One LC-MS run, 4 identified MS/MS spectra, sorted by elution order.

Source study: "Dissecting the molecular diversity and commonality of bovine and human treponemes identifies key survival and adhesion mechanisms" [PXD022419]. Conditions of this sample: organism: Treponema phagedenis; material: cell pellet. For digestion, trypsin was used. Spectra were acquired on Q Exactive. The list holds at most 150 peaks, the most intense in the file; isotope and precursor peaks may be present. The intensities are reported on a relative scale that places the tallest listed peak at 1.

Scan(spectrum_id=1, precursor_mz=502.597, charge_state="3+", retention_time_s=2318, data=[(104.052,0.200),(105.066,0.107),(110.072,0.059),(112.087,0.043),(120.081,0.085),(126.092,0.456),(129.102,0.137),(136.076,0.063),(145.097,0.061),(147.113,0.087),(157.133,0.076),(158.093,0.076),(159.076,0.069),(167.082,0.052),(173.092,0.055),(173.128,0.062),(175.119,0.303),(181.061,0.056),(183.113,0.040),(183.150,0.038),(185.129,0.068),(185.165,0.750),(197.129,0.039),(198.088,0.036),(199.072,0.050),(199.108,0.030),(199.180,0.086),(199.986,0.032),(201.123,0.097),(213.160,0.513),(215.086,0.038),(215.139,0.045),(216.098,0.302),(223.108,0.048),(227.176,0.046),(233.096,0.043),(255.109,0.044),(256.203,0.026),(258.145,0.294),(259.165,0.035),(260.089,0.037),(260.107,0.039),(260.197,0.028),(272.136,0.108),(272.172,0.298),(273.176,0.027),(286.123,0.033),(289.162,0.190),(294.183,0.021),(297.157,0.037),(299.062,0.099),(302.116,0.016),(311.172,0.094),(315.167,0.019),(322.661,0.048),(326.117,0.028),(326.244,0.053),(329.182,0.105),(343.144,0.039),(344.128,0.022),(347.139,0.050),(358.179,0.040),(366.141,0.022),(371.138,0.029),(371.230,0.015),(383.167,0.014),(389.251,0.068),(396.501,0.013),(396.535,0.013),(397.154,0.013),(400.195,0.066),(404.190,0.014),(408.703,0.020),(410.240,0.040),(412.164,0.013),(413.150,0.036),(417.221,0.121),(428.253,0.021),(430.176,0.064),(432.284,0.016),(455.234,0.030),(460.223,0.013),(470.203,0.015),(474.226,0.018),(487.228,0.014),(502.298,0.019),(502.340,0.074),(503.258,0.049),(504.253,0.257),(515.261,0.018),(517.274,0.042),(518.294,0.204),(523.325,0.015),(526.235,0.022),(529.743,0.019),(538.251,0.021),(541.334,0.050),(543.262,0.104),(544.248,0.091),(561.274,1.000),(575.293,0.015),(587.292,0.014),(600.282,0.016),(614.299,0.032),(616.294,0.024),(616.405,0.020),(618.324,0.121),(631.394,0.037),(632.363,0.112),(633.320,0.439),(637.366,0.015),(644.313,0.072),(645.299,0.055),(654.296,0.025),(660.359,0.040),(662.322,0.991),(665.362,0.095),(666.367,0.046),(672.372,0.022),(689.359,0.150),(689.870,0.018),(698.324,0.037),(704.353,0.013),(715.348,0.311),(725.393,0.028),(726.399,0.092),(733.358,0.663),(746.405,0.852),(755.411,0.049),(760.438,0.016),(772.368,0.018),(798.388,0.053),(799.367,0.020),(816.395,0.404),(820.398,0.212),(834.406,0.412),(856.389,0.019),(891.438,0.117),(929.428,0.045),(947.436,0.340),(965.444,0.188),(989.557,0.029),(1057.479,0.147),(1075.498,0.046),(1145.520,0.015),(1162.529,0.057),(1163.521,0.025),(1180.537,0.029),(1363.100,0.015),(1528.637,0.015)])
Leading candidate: VLISQMTATGSQNR
Posterior probability: 99%
Next best: nothing close
PTMs: none
Calculated mass: 1504.7668 Da
Share of listed intensity explained: 58%
Precursor neutral mass: 1504.769 Da
Ions assigned: 175.119 (y1); 289.162 (y2); 417.221 (y3); 504.253 (y4); 561.274 (y5); 662.322 (y6); 733.358 (y7); 834.406 (y8); 965.444 (y9); 1180.537 (y11); 213.160 (b2); 326.244 (b3); 541.334 (b5); 672.372 (b6); 158.093 (y1-NH3); 272.136 (y2-NH3); 400.195 (y3-NH3); 487.228 (y4-NH3); 543.262 (y5-H2O); 544.248 (y5-NH3); 644.313 (y6-H2O); 645.299 (y6-NH3); 322.661 (y6-H2O++); 715.348 (y7-H2O); 358.179 (y7-H2O++); 816.395 (y8-H2O); 408.703 (y8-H2O++); 947.436 (y9-H2O); 474.226 (y9-H2O++); 1075.498 (y10-H2O); 538.251 (y10-H2O++); 1162.529 (y11-H2O); 523.325 (b5-H2O); 755.411 (b7-H2O); 185.165 (a2); 145.097 (int. TA-CO); 159.076 (int. TG); 173.092 (int. TA); 173.128 (int. IS-CO); 183.113 (int. IS-H2O); 198.088 (int. SQ-H2O); 199.180 (int. LI-CO); 201.123 (int. IS); 215.086 (int. MT-H2O); 216.098 (int. SQ); 227.176 (int. LI); 233.096 (int. MT); 260.107 (int. QM); 311.172 (int. ISQ-H2O); 329.182 (int. ISQ); 347.139 (int. SQM); 460.223 (int. ISQM); 104.052 (imm M); 112.087 (imm R-NH3)
Further peaks fit a co-eluting peptide: IAMATLDGGR (2+, m/z 502.76): 185.129 (b2); 404.190 (y4); 517.274 (y5); 618.324 (y6); 689.359 (y7); 820.398 (y8); 891.438 (y9)

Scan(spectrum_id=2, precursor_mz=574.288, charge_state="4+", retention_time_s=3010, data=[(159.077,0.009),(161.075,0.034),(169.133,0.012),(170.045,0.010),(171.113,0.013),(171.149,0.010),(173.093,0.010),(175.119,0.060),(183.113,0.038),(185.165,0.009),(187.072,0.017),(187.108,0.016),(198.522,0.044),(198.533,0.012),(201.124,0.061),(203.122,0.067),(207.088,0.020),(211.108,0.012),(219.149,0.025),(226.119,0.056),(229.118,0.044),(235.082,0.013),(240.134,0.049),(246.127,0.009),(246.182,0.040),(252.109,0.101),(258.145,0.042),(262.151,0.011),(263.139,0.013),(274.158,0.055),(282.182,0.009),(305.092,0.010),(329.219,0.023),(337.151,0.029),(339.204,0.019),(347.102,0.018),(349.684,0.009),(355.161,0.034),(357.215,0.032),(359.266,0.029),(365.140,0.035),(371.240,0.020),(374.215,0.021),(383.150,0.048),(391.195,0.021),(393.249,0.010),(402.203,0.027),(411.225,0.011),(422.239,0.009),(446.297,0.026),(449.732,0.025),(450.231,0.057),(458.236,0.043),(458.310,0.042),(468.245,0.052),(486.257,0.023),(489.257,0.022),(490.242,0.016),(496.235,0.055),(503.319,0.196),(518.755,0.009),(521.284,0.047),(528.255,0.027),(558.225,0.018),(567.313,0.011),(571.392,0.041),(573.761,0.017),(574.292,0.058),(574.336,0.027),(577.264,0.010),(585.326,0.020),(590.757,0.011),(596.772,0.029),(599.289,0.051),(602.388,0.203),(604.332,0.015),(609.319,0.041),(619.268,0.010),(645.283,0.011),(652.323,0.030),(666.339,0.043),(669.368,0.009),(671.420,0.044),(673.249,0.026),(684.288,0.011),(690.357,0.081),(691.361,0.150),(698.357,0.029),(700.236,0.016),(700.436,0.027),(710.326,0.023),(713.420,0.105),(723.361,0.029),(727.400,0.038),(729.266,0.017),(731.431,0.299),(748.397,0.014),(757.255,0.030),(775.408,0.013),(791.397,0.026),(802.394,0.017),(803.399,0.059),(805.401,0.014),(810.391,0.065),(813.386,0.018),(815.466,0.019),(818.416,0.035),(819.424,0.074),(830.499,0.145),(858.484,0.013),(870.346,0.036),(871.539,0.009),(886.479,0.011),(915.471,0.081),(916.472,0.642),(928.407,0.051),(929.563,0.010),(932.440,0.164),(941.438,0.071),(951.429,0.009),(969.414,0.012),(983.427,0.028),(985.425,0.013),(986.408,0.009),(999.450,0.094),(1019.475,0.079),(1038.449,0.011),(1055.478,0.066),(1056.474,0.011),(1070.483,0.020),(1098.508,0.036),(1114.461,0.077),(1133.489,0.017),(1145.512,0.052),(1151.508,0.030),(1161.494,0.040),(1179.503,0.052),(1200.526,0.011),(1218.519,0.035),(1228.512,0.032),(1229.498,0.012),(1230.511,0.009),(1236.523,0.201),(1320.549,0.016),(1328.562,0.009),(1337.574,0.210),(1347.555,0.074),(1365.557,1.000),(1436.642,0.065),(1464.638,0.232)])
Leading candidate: HNMILGHESC(cam)GEVVEVGSLVK
Posterior probability: 99%
Next best: nothing close
PTMs: carbamidomethylation on C10
Calculated mass: 2293.1195 Da
Share of listed intensity explained: 53%
Precursor neutral mass: 2293.123 Da
Ions assigned: 246.182 (y2); 359.266 (y3); 446.297 (y4); 503.319 (y5); 602.388 (y6); 731.431 (y7); 830.499 (y8); 929.563 (y9); 252.109 (b2); 383.150 (b3); 496.235 (b4); 609.319 (b5); 666.339 (b6); 803.399 (b7); 402.203 (b7++); 932.440 (b8); 1019.475 (b9); 1179.503 (b10); 1236.523 (b11); 1365.557 (b12); 1464.638 (b13); 713.420 (y7-H2O); 357.215 (y7-H2O++); 235.082 (b2-NH3); 365.140 (b3-H2O); 1161.494 (b10-H2O); 1218.519 (b11-H2O); 1347.555 (b12-H2O); 775.408 (a7); 1151.508 (a10); 1337.574 (a12); 1436.642 (a13); 574.292 (prec++++); 159.077 (int. GE-CO); 171.113 (int. LG); 183.113 (int. SL-H2O); 187.072 (int. GE); 201.124 (int. SL); 211.108 (int. EV-H2O); 229.118 (int. EV); 240.134 (int. GSL-H2O); 258.145 (int. GSL); 305.092 (int. SC(cam)G); 347.102 (int. C(cam)GE)

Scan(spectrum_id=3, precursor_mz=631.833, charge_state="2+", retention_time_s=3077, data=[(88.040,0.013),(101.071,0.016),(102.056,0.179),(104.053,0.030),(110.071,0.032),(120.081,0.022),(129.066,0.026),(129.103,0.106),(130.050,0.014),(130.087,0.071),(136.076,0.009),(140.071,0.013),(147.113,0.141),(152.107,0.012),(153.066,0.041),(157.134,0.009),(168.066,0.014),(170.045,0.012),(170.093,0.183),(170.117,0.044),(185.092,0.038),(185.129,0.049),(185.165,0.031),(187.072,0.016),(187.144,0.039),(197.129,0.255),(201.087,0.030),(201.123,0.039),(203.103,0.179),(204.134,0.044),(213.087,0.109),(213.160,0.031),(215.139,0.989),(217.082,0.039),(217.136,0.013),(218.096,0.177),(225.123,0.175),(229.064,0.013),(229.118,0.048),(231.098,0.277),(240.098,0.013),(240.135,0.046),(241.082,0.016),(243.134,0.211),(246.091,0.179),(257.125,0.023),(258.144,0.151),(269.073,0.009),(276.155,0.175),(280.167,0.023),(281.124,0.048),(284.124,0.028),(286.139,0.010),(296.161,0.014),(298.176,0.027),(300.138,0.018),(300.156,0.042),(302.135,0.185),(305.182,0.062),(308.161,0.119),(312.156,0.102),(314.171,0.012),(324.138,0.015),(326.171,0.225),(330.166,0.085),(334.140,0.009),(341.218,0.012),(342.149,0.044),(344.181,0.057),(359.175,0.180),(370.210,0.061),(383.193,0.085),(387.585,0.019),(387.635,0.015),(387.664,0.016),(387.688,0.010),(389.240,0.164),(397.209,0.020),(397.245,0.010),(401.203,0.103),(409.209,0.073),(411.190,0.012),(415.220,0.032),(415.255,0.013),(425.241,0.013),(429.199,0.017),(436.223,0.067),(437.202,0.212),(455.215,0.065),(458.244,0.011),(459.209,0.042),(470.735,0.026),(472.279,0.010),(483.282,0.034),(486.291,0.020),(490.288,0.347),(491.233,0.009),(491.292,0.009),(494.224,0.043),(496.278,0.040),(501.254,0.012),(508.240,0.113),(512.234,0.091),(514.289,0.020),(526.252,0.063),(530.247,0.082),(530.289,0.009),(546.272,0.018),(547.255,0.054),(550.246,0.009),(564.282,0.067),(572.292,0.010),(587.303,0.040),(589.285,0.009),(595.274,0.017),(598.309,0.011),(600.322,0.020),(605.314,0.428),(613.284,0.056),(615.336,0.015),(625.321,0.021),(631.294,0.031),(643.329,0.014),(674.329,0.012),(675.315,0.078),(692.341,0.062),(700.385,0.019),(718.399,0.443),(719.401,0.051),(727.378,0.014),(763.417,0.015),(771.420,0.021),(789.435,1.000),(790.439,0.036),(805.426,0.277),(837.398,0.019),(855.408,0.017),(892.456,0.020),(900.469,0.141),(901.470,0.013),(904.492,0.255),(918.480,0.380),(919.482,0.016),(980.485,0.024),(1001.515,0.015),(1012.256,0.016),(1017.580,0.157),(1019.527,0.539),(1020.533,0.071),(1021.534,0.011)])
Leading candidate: NMLVLQQMTGK
Posterior probability: 99%
Next best: nothing close
PTMs: none
Calculated mass: 1261.6523 Da
Share of listed intensity explained: 17%
Precursor neutral mass: 1261.651 Da
Ions assigned: 147.113 (y1); 204.134 (y2); 305.182 (y3); 436.223 (y4); 564.282 (y5); 692.341 (y6); 805.426 (y7); 904.492 (y8); 1017.580 (y9); 246.091 (b2); 359.175 (b3); 458.244 (b4); 129.103 (y1-H2O); 130.087 (y1-NH3); 546.272 (y5-H2O); 547.255 (y5-NH3); 674.329 (y6-H2O); 675.315 (y6-NH3); 229.064 (b2-NH3); 342.149 (b3-NH3); 218.096 (a2); 101.071 (imm Q); 104.053 (imm M)
Further peaks fit a co-eluting peptide: ELTEALDTLEK (2+, m/z 631.33): 243.134 (b2); 276.155 (y2); 344.181 (b3); 389.240 (y3); 490.288 (y4); 605.314 (y5); 718.399 (y6); 789.435 (y7); 918.480 (y8); 1019.527 (y9)

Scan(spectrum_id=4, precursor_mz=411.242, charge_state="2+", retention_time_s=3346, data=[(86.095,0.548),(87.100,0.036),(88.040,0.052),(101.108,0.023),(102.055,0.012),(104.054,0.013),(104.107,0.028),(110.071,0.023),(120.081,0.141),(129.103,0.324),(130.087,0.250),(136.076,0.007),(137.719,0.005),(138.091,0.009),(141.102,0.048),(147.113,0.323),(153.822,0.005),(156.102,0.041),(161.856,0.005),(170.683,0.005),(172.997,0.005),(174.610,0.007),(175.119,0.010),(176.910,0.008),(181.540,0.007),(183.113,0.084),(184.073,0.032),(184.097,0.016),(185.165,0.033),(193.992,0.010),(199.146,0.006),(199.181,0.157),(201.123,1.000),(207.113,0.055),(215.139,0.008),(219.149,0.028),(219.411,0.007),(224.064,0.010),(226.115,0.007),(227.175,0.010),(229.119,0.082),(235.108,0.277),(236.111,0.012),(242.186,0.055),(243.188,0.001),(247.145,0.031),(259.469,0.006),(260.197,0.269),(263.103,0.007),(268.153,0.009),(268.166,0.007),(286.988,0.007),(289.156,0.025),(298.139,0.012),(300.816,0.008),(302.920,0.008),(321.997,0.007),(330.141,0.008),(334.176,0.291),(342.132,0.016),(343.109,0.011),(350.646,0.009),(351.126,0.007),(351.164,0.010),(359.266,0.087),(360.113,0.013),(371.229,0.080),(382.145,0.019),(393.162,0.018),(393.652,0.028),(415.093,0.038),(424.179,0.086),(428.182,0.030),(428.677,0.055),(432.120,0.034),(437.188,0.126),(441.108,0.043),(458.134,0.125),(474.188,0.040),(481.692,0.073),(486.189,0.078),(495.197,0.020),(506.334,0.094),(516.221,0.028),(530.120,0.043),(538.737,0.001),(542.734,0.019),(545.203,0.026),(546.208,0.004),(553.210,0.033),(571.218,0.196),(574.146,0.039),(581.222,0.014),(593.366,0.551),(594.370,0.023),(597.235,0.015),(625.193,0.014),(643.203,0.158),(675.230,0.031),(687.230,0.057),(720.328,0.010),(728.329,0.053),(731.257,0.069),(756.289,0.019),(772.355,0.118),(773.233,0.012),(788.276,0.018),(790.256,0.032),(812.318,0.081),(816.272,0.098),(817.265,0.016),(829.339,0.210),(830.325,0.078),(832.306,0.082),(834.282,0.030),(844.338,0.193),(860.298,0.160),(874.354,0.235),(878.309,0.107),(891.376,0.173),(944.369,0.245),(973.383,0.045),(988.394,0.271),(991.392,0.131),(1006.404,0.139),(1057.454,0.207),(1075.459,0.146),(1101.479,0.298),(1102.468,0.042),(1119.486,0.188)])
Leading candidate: DLSFVIK
Posterior probability: 98%
Next best: nothing close
PTMs: none
Calculated mass: 820.4695 Da
Share of listed intensity explained: 40%
Precursor neutral mass: 820.469 Da
Ions assigned: 147.113 (y1); 260.197 (y2); 359.266 (y3); 506.334 (y4); 593.366 (y5); 229.119 (b2); 129.103 (y1-H2O); 130.087 (y1-NH3); 242.186 (y2-H2O); 298.139 (b3-H2O); 88.040 (a1); 201.123 (a2); 334.176 (int. SFV); 86.095 (imm L/I); 101.108 (imm K); 120.081 (imm F); 243.188 (y2-H2O isotope); 594.370 (y5 isotope)